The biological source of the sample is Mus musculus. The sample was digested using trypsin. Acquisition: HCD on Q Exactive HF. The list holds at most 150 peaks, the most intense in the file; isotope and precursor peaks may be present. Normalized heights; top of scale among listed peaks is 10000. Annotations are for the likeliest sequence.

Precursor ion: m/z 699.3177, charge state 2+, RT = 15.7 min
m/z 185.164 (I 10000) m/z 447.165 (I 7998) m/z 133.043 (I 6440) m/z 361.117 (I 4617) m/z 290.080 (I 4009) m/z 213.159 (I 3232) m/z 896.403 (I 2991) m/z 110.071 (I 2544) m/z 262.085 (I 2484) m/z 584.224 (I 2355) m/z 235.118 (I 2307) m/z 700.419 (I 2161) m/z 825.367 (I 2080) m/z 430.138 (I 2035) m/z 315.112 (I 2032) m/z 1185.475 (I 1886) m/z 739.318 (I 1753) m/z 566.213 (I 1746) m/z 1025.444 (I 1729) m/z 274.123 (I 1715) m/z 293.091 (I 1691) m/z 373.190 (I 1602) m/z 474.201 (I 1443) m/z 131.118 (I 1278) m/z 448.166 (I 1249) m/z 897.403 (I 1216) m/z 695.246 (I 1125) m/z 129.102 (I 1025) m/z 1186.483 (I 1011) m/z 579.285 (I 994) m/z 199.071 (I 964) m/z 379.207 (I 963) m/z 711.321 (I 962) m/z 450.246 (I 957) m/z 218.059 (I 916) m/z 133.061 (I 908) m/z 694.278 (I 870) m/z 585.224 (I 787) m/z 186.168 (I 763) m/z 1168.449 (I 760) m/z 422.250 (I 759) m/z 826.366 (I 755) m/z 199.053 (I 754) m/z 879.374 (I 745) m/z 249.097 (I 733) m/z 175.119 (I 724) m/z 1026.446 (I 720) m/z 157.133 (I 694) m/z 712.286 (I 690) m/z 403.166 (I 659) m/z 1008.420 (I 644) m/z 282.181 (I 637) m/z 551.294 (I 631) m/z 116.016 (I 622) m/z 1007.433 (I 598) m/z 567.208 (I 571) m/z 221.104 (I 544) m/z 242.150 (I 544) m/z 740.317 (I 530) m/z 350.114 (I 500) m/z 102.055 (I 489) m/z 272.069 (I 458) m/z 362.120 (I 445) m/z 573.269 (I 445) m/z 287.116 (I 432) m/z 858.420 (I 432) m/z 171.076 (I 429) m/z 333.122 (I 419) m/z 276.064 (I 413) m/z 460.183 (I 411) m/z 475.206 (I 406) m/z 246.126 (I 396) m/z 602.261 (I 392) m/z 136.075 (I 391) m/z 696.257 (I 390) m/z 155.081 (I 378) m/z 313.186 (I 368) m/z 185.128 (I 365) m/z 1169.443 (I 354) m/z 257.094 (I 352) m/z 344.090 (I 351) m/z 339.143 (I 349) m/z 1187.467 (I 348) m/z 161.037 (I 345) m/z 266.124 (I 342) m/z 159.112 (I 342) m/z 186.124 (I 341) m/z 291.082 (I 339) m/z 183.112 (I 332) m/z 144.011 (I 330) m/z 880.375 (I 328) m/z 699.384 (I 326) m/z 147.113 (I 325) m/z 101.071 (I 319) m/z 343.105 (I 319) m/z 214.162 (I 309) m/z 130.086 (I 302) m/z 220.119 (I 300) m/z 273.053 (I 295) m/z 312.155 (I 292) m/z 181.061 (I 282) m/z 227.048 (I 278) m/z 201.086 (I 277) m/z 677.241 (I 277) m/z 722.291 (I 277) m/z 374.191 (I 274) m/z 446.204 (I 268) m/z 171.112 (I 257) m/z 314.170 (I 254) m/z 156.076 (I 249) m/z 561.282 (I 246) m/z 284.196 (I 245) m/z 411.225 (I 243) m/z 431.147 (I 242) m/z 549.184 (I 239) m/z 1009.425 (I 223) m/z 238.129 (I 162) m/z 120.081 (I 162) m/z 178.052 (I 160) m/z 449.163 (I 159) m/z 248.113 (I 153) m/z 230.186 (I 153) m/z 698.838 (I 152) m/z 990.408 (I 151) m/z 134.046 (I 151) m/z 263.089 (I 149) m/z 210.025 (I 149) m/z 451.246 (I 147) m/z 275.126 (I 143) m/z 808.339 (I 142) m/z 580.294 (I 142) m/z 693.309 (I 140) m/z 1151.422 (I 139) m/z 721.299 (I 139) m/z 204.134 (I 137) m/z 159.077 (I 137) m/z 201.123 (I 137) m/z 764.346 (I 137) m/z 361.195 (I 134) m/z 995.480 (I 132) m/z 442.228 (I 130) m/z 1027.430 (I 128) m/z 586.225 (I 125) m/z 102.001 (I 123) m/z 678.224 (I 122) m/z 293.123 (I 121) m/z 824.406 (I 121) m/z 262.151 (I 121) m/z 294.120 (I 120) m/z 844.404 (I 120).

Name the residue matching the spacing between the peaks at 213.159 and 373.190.
The gap is 160.031, which matches cysteine (C) with carbamidomethylation, residue mass 160.031.

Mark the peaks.
133.061 y1+ +N, 293.091 y2+ +C(cam), 350.114 y3+ +G, 447.165 y4+ +P, 584.224 y5+ +H, 712.286 y6+ +Q, 825.367 y7+ +L, 896.403 y8+ +A, 1025.444 y9+ +E, 1185.475 y10+ +C(cam), 213.159 b2+ +VL, 373.190 b3+ +C(cam), 573.269 b5+ +EA, 276.064 y2-NH3+, 430.138 y4-NH3+, 808.339 y7-NH3+, 879.374 y8-NH3+, 1007.433 y9-H2O+, 1008.420 y9-NH3+, 1168.449 y10-NH3+, 185.164 a2+, 155.081 int. PG, 157.133 int. AL-CO, 185.128 int. AL, 201.086 int. EA, 218.059 int. GC(cam), 235.118 int. HP, 238.129 int. QH-CO, 242.150 int. LQ, 246.126 int. LC(cam)-CO, 262.085 int. C(cam)E-CO, 266.124 int. QH, 272.069 int. C(cam)E-H2O, 274.123 int. LC(cam), 290.080 int. C(cam)E, 313.186 int. ALQ, 314.170 int. EAL, 315.112 int. PGC(cam), 343.105 int. C(cam)EA-H2O, 361.117 int. C(cam)EA, 379.207 int. LQH, 403.166 int. LC(cam)E, 442.228 int. EALQ, 450.246 int. ALQH, 474.201 int. LC(cam)EA, 101.071 imm(Q), 102.055 imm(E), 110.071 imm(H), 133.043 imm(C(cam)), 134.046 imm(C(cam)) 13C, 186.168 a2+ 13C, 214.162 b2+ 13C, 263.089 int. C(cam)E-CO 13C, 275.126 int. LC(cam) 13C, 291.082 int. C(cam)E 13C, 362.120 int. C(cam)EA 13C, 374.191 b3+ 13C, 448.166 y4+ 13C, 451.246 int. ALQH 13C, 475.206 int. LC(cam)EA 13C, 585.224 y5+ 13C, 586.225 y5+ 13C2, 826.366 y7+ 13C, 880.375 y8-NH3+ 13C, 897.403 y8+ 13C, 1009.425 y9-NH3+ 13C, 1026.446 y9+ 13C, 1169.443 y10-NH3+ 13C, 1186.483 y10+ 13C

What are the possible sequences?
VLC(cam)EALQHPGC(cam)N
Probability correct: 0.99

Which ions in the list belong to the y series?
y1, y2, y3, y4, y5, y6, y7, y8, y9 and y10.

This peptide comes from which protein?
NACHT, LRR and PYD domains-containing protein 3 (Nlrp3, Q8R4B8), residues 757 to 768.

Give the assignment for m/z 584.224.
The peak at m/z 584.224 is y5+: the last 5 residues (HPGCN), charge 1+.

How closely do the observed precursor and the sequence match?
Error in ppm: -1.4 (calculated m/z 699.3187).